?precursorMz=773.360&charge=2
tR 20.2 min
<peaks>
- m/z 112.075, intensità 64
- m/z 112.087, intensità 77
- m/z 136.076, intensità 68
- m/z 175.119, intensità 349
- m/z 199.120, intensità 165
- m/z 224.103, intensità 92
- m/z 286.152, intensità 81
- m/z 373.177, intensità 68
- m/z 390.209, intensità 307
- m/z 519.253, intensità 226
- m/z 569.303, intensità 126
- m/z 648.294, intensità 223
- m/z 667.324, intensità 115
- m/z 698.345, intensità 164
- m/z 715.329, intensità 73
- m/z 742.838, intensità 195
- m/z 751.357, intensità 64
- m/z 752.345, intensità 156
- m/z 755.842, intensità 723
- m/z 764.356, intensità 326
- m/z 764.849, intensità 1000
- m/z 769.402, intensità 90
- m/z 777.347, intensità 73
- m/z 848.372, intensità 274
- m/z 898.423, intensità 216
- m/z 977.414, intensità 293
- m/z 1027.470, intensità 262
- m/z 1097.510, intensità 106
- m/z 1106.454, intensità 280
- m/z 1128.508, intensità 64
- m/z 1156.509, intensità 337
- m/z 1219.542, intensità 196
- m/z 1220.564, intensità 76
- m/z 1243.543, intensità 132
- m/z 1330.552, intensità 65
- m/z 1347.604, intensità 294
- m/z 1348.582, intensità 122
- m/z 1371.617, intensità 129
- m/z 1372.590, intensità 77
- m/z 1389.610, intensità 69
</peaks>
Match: [Acetyl]-RQLEEAEEESQR - confident
Modifications: acetylation on the N-terminus | Molecular formula: C61H100N20O27 | Explained intensity: 69% | Backbone bonds with an ion: 10 of 11 | Species: Homo sapiens | Observed mass: 1544.705 Da | Residues the ladder does not order: A6-E7
Fragment annotation: y1 +R at 175.12, y3 +SQ at 390.21, y4 +E at 519.25, y5 +E at 648.29, y7 +AE at 848.37, y8 +E at 977.41, y9 +E at 1106.45, y10 +L at 1219.54, y11 +Q at 1347.60, b1 +[Acetyl]-R at 199.12, b4 +QLE at 569.30, b5 +E at 698.35, b7 +AE at 898.42, b8 +E at 1027.47, b9 +E at 1156.51, b10 +S at 1243.54, y2-NH3 at 286.15, a9 at 1128.51, p-H2O²⁺ at 764.36, p-NH3²⁺ at 764.85, immonium R-NH3 at 112.09

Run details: This sample is of Homo sapiens origin. The protease used was trypsin. Which fragmentation method? HCD.